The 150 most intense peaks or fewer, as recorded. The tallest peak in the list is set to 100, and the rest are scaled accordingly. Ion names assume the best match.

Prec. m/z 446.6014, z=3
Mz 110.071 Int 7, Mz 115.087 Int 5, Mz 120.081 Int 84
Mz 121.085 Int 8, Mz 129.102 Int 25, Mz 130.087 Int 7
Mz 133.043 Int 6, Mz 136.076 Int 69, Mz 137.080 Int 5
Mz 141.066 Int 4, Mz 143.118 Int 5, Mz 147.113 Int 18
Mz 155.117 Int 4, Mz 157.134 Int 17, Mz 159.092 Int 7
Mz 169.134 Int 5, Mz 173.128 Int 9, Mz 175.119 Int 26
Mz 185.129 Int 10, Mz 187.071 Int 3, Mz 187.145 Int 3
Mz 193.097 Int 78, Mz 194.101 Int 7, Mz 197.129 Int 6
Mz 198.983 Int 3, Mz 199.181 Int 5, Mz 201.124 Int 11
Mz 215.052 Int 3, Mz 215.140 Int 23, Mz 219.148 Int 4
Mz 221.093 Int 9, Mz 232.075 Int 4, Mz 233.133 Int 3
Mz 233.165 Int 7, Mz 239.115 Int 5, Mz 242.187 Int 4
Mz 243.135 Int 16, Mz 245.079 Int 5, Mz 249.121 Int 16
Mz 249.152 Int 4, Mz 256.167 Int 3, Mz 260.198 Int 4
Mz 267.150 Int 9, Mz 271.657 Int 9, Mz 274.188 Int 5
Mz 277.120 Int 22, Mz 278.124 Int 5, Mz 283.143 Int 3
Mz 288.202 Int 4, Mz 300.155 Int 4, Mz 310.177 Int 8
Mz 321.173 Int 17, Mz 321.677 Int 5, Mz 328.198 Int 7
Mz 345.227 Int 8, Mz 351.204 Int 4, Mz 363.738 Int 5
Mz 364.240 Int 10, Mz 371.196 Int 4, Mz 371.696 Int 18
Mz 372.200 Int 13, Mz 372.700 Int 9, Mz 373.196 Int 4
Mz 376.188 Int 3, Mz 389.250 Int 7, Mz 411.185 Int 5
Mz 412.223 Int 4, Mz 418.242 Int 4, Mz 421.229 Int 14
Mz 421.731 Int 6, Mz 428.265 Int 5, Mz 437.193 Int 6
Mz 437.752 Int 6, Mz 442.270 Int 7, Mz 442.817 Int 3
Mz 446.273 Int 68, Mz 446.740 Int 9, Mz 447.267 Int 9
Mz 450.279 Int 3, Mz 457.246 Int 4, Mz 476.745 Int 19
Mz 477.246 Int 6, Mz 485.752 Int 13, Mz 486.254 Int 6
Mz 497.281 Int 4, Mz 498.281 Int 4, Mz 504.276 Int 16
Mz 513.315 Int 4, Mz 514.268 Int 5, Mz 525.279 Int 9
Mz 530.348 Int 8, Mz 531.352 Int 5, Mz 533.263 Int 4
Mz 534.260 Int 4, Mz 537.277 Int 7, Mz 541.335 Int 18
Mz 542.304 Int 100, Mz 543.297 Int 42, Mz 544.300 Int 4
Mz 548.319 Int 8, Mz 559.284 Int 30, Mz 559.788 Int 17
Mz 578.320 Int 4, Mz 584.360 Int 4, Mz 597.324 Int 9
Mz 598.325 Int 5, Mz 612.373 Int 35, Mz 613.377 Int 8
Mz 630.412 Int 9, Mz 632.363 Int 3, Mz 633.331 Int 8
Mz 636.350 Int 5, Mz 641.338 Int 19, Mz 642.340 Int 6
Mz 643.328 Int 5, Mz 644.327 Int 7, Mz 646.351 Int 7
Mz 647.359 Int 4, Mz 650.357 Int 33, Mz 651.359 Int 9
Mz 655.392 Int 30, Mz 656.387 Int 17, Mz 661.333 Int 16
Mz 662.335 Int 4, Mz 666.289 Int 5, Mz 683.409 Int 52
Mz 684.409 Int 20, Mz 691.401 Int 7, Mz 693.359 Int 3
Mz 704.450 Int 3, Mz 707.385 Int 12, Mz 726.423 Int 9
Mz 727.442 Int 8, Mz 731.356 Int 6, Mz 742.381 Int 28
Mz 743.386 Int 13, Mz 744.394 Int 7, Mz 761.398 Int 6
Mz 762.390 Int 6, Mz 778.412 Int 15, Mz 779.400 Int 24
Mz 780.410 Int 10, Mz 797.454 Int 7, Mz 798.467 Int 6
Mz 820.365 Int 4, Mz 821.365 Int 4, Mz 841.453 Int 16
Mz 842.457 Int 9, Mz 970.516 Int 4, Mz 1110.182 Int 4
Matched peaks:
ion	m/z
y1 +R	175.119
y2 +V	274.188
y3 +A	345.227
y4 +T[-18.0106]	428.265
y5 +N	542.304
y5^2+	271.657
y6 +I	655.392
y6^2+	328.198
y7 +A	726.423
y8 +A	797.454
b2 +KL	242.187
b4 +EA	442.270
b5 +V	541.335
b6 +A	612.373
b7 +A	683.409
y5-17	525.279
int. AAI	256.167
int. EAV	300.155
int. EAVA	371.196
b6 iso1	613.377
b7 iso1	684.409
Peptide candidates: {"KLEAVAAINT[-18.0106]AVR": "90%"}
Elemental formula: C59H104N18O17
Calculated mass: 1336.7827 Da
Mass error: -0.2 ppm
Intensity explained: 21%
Backbone bonds with an ion: 10 of 12
Order not fixed by the main ion series: K1-L2, E3-A4

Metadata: organism=Scophthalmus maximus. The sample: material: liver lipid droplets; time: 48 hours post-injection; treatment: PBS injection (control). The protease here was trypsin. Mass spectrometer: Q Exactive HF. Fragmentation method: HCD.